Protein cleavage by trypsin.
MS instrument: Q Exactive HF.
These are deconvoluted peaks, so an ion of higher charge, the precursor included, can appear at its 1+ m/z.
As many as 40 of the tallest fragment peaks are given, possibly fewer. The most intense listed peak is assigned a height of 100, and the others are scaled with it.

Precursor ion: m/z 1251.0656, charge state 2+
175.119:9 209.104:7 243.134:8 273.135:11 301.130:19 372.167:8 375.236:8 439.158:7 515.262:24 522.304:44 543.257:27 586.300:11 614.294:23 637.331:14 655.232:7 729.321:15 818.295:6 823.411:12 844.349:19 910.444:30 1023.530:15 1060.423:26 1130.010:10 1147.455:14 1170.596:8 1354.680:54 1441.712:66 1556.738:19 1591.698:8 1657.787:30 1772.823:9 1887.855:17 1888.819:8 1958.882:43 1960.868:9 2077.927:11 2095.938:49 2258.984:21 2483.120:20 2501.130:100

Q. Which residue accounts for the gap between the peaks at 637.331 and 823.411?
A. Measured gap 186.080 versus residue mass 186.079: a match to tryptophan (W).

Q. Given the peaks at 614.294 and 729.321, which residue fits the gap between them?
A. The residue mass of aspartate (D) is 115.027, which matches the gap of 115.027.

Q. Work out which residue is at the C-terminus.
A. Arginine [R].

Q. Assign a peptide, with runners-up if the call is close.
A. IEYHADDTDSPSFLSWDFSLR
ID confidence: 0.99

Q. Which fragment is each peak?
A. y1 (175.12), internal HA (209.10), b2 (243.13), internal YH-CO (273.14), internal YH (301.13), internal YHA (372.17), y3 (375.24), internal HADD (439.16), a4 (515.26), y4 (522.30), b4 (543.26), a5 (586.30), b5 (614.29), y5 (637.33), b6 (729.32), y6 (823.41), b7 (844.35), y7 (910.44), y8 (1023.53), b9 (1060.42), y19^2 (1130.01), b10 (1147.46), y9 (1170.60), y11 (1354.68), y12 (1441.71), y13 (1556.74), b14 (1591.70), y14 (1657.79), y15 (1772.82), y16 (1887.86), y17 (1958.88), y18-H2O (2077.93), y18 (2095.94), y19 (2258.98), precursor (2501.13)

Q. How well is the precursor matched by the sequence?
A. Calc. m/z 1251.0664, error -0.7 ppm.

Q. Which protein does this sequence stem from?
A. Biotin carboxylase (SMACR_09567, A0A8S8ZG96), residues 1112 to 1132.

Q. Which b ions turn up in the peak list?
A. b2, b4, b5, b6, b7, b9, b10 and b14.

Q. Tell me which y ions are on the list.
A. y1, y3, y4, y5, y6, y7, y8, y9, y11, y12, y13, y14, y15, y16, y17, y18 and y19.